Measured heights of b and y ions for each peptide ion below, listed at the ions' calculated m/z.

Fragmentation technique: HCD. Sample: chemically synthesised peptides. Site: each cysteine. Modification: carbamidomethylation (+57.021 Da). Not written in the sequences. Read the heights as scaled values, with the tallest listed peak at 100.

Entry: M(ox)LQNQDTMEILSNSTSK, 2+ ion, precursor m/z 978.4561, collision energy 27
(147.113 1.4%) <y_1>
(261.127 12.7%) <b_2>
(335.193 3.0%) <y_3>
(389.185 17.0%) <b_3>
(422.225 6.0%) <y_4>
(503.228 3.2%) <b_4>
(536.267 9.2%) <y_5>
(623.299 23.6%) <y_6>
(631.287 8.1%) <b_5>
(736.384 25.4%) <y_7>
(746.314 2.4%) <b_6>
(847.361 2.1%) <b_7>
(849.468 8.7%) <y_8>
(978.510 100.0%) <y_9>
(1107.445 2.5%) <b_9>
(1109.551 7.6%) <y_10>
(1210.598 12.9%) <y_11>
(1220.529 1.9%) <b_10>
(1325.625 15.8%) <y_12>
(1453.684 6.6%) <y_13>
(1567.727 19.6%) <y_14>
(1695.785 2.5%) <y_15>

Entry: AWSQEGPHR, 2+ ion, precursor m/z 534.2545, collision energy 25
(175.119 12.2%) <y_1>
(258.124 48.8%) <b_2>
(345.156 6.5%) <b_3>
(362.180 1.6%) <y_6²⁺>
(405.696 28.5%) <y_7²⁺>
(409.231 29.2%) <y_3>
(466.252 28.5%) <y_4>
(473.214 1.4%) <b_4>
(498.736 17.6%) <y_8²⁺>
(595.295 18.5%) <y_5>
(602.257 6.8%) <b_5>
(659.278 1.9%) <b_6>
(723.353 14.7%) <y_6>
(810.385 100.0%) <y_7>
(893.390 7.1%) <b_8>

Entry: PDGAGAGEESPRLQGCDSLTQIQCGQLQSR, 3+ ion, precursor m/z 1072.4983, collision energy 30
(175.119 19.4%) <y_1>
(213.087 65.1%) <b_2>
(262.151 19.5%) <y_2>
(270.108 100.0%) <b_3>
(341.146 42.7%) <b_4>
(390.210 20.6%) <y_3>
(398.167 16.1%) <b_5>
(469.204 24.1%) <b_6>
(503.294 16.9%) <y_4>
(545.277 7.9%) <y_9²⁺>
(631.352 11.1%) <y_5>
(655.268 9.8%) <b_8>
(688.374 52.1%) <y_6>
(784.311 10.7%) <b_9>
(848.404 68.8%) <y_7>
(892.879 8.2%) <b_18²⁺>
(949.421 15.2%) <b_19²⁺>
(976.463 88.3%) <y_8>
(1063.974 17.2%) <b_21²⁺>
(1089.547 43.5%) <y_9>
(1120.516 12.2%) <b_22²⁺>
(1124.550 8.7%) <y_19²⁺>
(1173.076 10.1%) <y_20²⁺>
(1216.592 29.2%) <y_21²⁺>
(1217.606 69.5%) <y_10>
(1281.113 13.9%) <y_22²⁺>
(1318.653 38.8%) <y_11>
(1365.639 13.9%) <b_14>
(1374.145 31.3%) <y_24²⁺>
(1422.661 9.3%) <b_15>
(1502.204 10.6%) <y_28²⁺>
(1518.769 25.0%) <y_13>

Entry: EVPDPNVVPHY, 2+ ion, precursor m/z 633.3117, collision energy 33
(182.081 8.0%) <y_1>
(229.118 11.3%) <b_2>
(319.140 19.3%) <y_2>
(413.216 89.5%) <y_7²⁺>
(416.193 100.0%) <y_3>
(470.730 5.4%) <y_8²⁺>
(515.261 21.1%) <y_4>
(519.256 28.9%) <y_9²⁺>
(614.330 9.1%) <y_5>
(728.373 11.0%) <y_6>
(751.362 26.9%) <b_7>
(825.425 66.3%) <y_7>
(940.452 7.7%) <y_8>
(1037.505 15.1%) <y_9>

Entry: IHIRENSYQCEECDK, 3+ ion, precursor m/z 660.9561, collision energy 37
(147.113 36.0%) <y_1>
(251.150 100.0%) <b_2>
(262.140 48.2%) <y_2>
(325.193 2.5%) <b_5²⁺>
(364.234 11.2%) <b_3>
(382.214 23.5%) <b_6²⁺>
(420.647 2.5%) <y_6²⁺>
(422.170 80.9%) <y_3>
(425.730 30.5%) <b_7²⁺>
(507.262 6.2%) <b_8²⁺>
(520.335 3.8%) <b_4>
(551.213 41.7%) <y_4>
(571.291 13.9%) <b_9²⁺>
(649.378 7.7%) <b_5>
(680.256 31.1%) <y_5>
(763.421 23.7%) <b_6>
(809.317 11.8%) <y_12²⁺>
(840.286 78.1%) <y_6>
(850.453 37.3%) <b_7>
(865.859 52.1%) <y_13²⁺>
(934.389 16.2%) <y_14²⁺>
(968.345 19.9%) <y_7>
(1013.516 25.6%) <b_8>
(1131.408 8.0%) <y_8>
(1141.575 14.4%) <b_9>
(1218.440 2.8%) <y_9>

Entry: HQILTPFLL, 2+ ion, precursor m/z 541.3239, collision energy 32
(132.102 17.3%) <y_1>
(245.186 33.8%) <y_2>
(266.125 28.1%) <b_2>
(297.174 7.0%) <b_5²⁺>
(345.700 6.1%) <b_6²⁺>
(379.209 23.5%) <b_3>
(489.307 7.0%) <y_4>
(492.293 21.3%) <b_4>
(593.341 88.7%) <b_5>
(690.393 3.1%) <b_6>
(837.462 100.0%) <b_7>
(950.546 5.4%) <b_8>

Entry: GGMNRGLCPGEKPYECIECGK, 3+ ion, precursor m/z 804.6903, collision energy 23
(147.113 5.2%) <y_1>
(204.134 8.1%) <y_2>
(364.165 17.4%) <y_3>
(423.689 5.3%) <b_8²⁺>
(493.208 8.8%) <y_4>
(516.235 4.8%) <b_5>
(565.247 13.9%) <b_11²⁺>
(578.244 39.0%) <y_9²⁺>
(629.295 16.7%) <b_12²⁺>
(642.292 24.9%) <y_10²⁺>
(677.821 9.9%) <b_13²⁺>
(686.340 18.5%) <b_7>
(766.322 10.2%) <y_6>
(783.850 15.9%) <y_13²⁺>
(823.874 12.6%) <b_15²⁺>
(846.371 52.9%) <b_8>
(895.365 13.1%) <y_7>
(903.890 6.4%) <b_16²⁺>
(960.432 8.3%) <b_17²⁺>
(1000.445 10.5%) <b_10>
(1024.953 20.0%) <b_18²⁺>
(1058.428 7.3%) <y_8>
(1104.968 6.0%) <b_19²⁺>
(1129.488 44.1%) <b_11>
(1133.479 8.1%) <b_20²⁺>
(1155.481 100.0%) <y_9>
(1257.583 22.6%) <b_12>
(1283.576 5.3%) <y_10>

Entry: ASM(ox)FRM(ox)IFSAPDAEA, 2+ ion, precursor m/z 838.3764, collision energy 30
(219.098 6.1%) <y_2>
(290.135 8.1%) <y_3>
(502.214 100.0%) <y_5>
(508.738 4.4%) <b_8²⁺>
(552.254 4.4%) <b_9²⁺>
(573.251 13.4%) <y_6>
(587.773 3.2%) <b_10²⁺>
(729.331 3.7%) <b_13²⁺>
(869.401 20.7%) <b_7>
(1016.469 26.1%) <b_8>
(1103.501 18.9%) <b_9>
(1174.538 86.5%) <b_10>
(1386.618 5.6%) <b_12>

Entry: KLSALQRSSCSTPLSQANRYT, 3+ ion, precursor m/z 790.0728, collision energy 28
(120.066 2.1%) <y_1>
(242.186 12.3%) <b_2>
(329.218 2.7%) <b_3>
(400.255 1.8%) <b_4>
(439.230 2.0%) <y_3>
(513.340 3.9%) <b_5>
(525.272 37.4%) <y_9²⁺>
(553.273 5.3%) <y_4>
(566.301 5.5%) <b_10²⁺>
(575.796 3.5%) <y_10²⁺>
(609.817 7.4%) <b_11²⁺>
(624.310 10.8%) <y_5>
(641.398 1.8%) <b_6>
(660.340 41.3%) <b_12²⁺>
(708.867 4.7%) <b_13²⁺>
(752.369 12.0%) <y_6>
(765.409 12.8%) <b_14²⁺>
(808.925 5.7%) <b_15²⁺>
(839.401 34.2%) <y_7>
(864.410 5.7%) <y_15²⁺>
(872.954 2.4%) <b_16²⁺>
(908.473 2.8%) <b_17²⁺>
(928.439 10.8%) <y_16²⁺>
(952.485 10.5%) <y_8>
(984.981 11.4%) <y_17²⁺>
(1020.500 14.1%) <y_18²⁺>
(1049.537 53.7%) <y_9>
(1064.016 100.0%) <y_19²⁺>
(1120.558 49.9%) <y_20²⁺>
(1150.585 3.6%) <y_10>
(1218.626 2.1%) <b_11>
(1237.617 2.9%) <y_11>
(1319.674 6.3%) <b_12>

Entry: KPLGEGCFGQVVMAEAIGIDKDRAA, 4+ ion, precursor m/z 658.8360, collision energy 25
(161.092 5.0%) <y_2>
(396.261 2.0%) <b_4>
(445.215 3.4%) <b_8²⁺>
(454.234 2.6%) <y_13³⁺>
(473.726 4.1%) <b_9²⁺>
(487.257 8.2%) <y_14³⁺>
(515.288 3.6%) <y_10²⁺>
(537.755 21.6%) <b_10²⁺>
(560.315 3.8%) <y_5>
(562.966 2.8%) <y_16³⁺>
(579.809 7.5%) <y_11²⁺>
(582.325 3.2%) <b_6>
(587.290 19.2%) <b_11²⁺>
(615.328 34.4%) <y_12²⁺>
(636.824 11.5%) <b_12²⁺>
(680.848 68.8%) <y_13²⁺>
(730.382 100.0%) <y_14²⁺>
(734.375 2.9%) <b_21³⁺>
(742.355 8.1%) <b_7>
(779.917 44.1%) <y_15²⁺>
(803.063 2.4%) <y_23³⁺>
(843.946 13.9%) <y_16²⁺>
(845.448 6.5%) <y_8>
(872.457 9.9%) <y_17²⁺>
(889.424 7.1%) <b_8>
(945.991 3.6%) <y_18²⁺>
(946.445 7.0%) <b_9>
(1074.504 10.3%) <b_10>
(1173.572 3.3%) <b_11>

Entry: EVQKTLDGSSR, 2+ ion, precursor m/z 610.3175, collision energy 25
(175.119 3.9%) <y_1>
(229.118 5.2%) <b_2>
(357.177 23.1%) <b_3>
(406.204 65.9%) <y_4>
(432.233 12.5%) <y_8²⁺>
(485.272 6.7%) <b_4>
(496.262 67.3%) <y_9²⁺>
(521.231 22.9%) <y_5>
(545.796 22.4%) <y_10²⁺>
(586.320 20.9%) <b_5>
(634.315 35.4%) <y_6>
(735.363 100.0%) <y_7>
(814.430 36.2%) <b_7>
(863.458 59.7%) <y_8>
(991.517 21.9%) <y_9>

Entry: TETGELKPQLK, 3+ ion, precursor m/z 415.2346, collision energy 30
(147.113 25.0%) <y_1>
(231.098 38.3%) <b_2>
(243.158 3.3%) <y_4²⁺>
(260.197 14.7%) <y_2>
(307.205 2.9%) <y_5²⁺>
(332.145 2.3%) <b_3>
(363.747 12.3%) <y_6²⁺>
(380.198 0.7%) <b_7²⁺>
(388.255 4.4%) <y_3>
(389.167 1.5%) <b_4>
(428.269 5.6%) <y_7²⁺>
(456.779 45.0%) <y_8²⁺>
(485.308 98.7%) <y_4>
(507.303 100.0%) <y_9²⁺>
(518.209 1.6%) <b_5>
(571.824 18.4%) <y_10²⁺>
(613.403 25.3%) <y_5>
(726.487 21.8%) <y_6>
(855.530 5.5%) <y_7>
(912.551 10.3%) <y_8>